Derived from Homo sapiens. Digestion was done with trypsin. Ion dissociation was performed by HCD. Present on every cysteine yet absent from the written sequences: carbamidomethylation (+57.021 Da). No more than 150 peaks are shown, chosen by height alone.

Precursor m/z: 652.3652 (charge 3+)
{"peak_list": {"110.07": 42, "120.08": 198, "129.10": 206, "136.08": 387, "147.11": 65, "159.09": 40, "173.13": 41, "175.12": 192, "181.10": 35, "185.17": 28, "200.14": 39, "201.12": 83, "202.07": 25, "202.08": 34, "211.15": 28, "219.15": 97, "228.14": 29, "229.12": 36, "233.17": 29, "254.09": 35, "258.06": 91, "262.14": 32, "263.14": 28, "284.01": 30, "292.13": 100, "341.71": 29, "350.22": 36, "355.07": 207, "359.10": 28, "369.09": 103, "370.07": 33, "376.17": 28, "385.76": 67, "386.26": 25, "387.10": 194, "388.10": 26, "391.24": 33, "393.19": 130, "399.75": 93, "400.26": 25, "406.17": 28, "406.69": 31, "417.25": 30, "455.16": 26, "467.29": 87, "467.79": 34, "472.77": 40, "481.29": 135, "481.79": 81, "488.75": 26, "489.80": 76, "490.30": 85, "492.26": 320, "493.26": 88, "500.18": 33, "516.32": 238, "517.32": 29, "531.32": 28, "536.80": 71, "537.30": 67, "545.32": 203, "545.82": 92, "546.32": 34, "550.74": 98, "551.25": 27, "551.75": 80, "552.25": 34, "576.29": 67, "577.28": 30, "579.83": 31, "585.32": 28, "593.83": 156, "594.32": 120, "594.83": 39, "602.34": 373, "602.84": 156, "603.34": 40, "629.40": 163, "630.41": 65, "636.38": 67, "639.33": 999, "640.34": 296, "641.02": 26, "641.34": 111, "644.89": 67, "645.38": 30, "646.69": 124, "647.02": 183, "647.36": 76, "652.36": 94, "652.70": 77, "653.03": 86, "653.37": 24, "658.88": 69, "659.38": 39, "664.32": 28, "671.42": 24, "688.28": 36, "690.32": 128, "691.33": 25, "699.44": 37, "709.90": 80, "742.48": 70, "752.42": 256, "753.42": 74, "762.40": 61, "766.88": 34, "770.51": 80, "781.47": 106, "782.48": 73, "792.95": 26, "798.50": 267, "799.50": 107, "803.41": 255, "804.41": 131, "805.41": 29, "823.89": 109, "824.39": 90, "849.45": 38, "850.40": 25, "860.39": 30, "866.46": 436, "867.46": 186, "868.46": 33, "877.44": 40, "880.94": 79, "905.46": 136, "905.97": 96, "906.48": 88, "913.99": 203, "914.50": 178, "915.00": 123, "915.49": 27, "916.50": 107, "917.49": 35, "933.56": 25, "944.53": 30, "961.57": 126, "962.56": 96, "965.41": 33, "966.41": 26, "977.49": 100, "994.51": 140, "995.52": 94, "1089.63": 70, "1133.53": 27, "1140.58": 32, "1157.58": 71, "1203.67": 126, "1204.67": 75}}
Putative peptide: KGFRPLVYQNIFVSMR
Confidence in the match: confident, 99%
Elemental formula: C91H143N25O21S; Theoretical neutral mass: 1954.0611 Da; Explained intensity: 62%; Bonds covered: 10 of 15; Protein match: Guanine nucleotide-binding protein subunit alpha-15 (GNA15, P30679); Protein positions: 76-91; Observed mass: 1954.074 Da
Labelled peaks: y5 at 639.33, y7 at 866.46, Y immonium at 136.08, b10^2+ at 602.34, y4 at 492.26, y5 M+1 at 640.34, b7 at 798.50, y6 at 752.42, b9^2+ at 545.32, y15^2+ at 913.99, F immonium at 120.08, y1 at 175.12, y7 M+1 at 867.46, p-NH3^3+ M+1 at 647.02, y15^2+ M+1 at 914.50, b10-NH3^2+ at 593.83, b10^2+ M+1 at 602.84, y8 at 994.51, b8^2+ at 481.29, y3 at 393.19, b10 at 1203.67, b8 at 961.57, p-NH3^3+ at 646.69, y15^2+ M+2 at 915.00, y5 M+2 at 641.34, b7 M+1 at 799.50, b7-NH3 at 781.47, y8-NH3 at 977.49, int(YQ) at 292.13, y8 M+1 at 995.52, p^3+ at 652.36, b7^2+ at 399.75, b9^2+ M+1 at 545.82, y4 M+1 at 493.26, p^3+ M+2 at 653.03, b8^2+ M+1 at 481.79, a7 at 770.51, p^3+ M+1 at 652.70, p-NH3^3+ M+2 at 647.36, b10 M+1 at 1204.67, y6 M+1 at 753.42, b7-NH3 M+1 at 782.48, y9 at 1157.58, b9-NH3^2+ at 536.80, b9 at 1089.63, b11^2+ at 658.88, b9-NH3^2+ M+1 at 537.30, b8-NH3^2+ at 472.77, b10^2+ M+2 at 603.34, int(NI-CO) at 200.14, b11^2+ M+1 at 659.38, y7-NH3 at 849.45, b6 at 699.44, b6^2+ at 350.22, b9^2+ M+2 at 546.32, y7 M+2 at 868.46, b7-NH3^2+ at 391.24, b8-NH3 at 944.53, int(NI) at 228.14, b6-NH3^2+ at 341.71, int(YQN) at 406.17, int(PL) at 211.15, y3-NH3 at 376.17, int(VY) at 263.14, y15^2+ M+3 at 915.49, y8-H2O^2+ at 488.75, b7^2+ M+1 at 400.26, p^3+ M+3 at 653.37